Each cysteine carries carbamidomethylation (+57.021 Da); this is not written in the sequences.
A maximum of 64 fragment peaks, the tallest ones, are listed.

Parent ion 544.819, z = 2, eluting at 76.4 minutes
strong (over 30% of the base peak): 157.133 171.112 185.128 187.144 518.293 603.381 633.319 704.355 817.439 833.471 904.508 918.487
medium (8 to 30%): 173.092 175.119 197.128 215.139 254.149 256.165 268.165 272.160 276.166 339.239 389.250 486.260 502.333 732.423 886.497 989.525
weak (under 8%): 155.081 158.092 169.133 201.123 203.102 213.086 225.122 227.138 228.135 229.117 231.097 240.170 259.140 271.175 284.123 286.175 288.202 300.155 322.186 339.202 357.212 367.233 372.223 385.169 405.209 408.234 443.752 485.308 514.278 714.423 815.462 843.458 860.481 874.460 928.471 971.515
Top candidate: AIATETLTLR
Chance of being right: 0.99
Next best: none
Modifications: none
Formula: C47H85N13O16
Monoisotopic mass: 1087.6237 Da
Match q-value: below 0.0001
Protein: Peptidyl-dipeptidase, putative (SPO0414, Q5LWC8)
Observed mass: 1087.623 Da
Stretches of unproven order: A1-I2
Interpreted peaks:
* 155.08 = AT-H2O internal
* 157.13 = a2
* 158.09 = y1-NH3
* 173.09 = AT internal
* 175.12 = y1
* 185.13 = b2
* 187.14 = TL-CO internal
* 197.13 = TL-H2O internal
* 203.10 = TE-CO internal
* 213.09 = TE-H2O internal
* 215.14 = TL internal
* 231.10 = TE internal
* 256.17 = b3
* 268.17 = IAT-H2O internal
* 271.18 = y2-NH3
* 286.18 = IAT internal
* 288.20 = y2
* 339.20 = b4-H2O
* 357.21 = b4
* 372.22 = y3-NH3
* 389.25 = y3
* 408.23 = y7-H2O++
* 443.75 = y8-H2O++
* 485.31 = y4-NH3
* 486.26 = b5
* 502.33 = y4
* 603.38 = y5
* 732.42 = y6
* 815.46 = y7-H2O
* 833.47 = y7
* 886.50 = y8-H2O
* 904.51 = y8
Probable co-eluting peptide: VATLADLETR (2+), giving b2 171.11, b3 272.16, y2 276.17, y3 405.21, y4 518.29, y5 633.32, y6 704.36, y7 817.44, y8 918.49, y9 989.53

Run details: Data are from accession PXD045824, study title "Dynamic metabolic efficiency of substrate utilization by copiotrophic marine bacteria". Species listed for the study: Alteromonas macleodii and Ruegeria pomeroyi DSS-3. Proteins were proteolysed with trypsin. The peptides were measured on Orbitrap Fusion.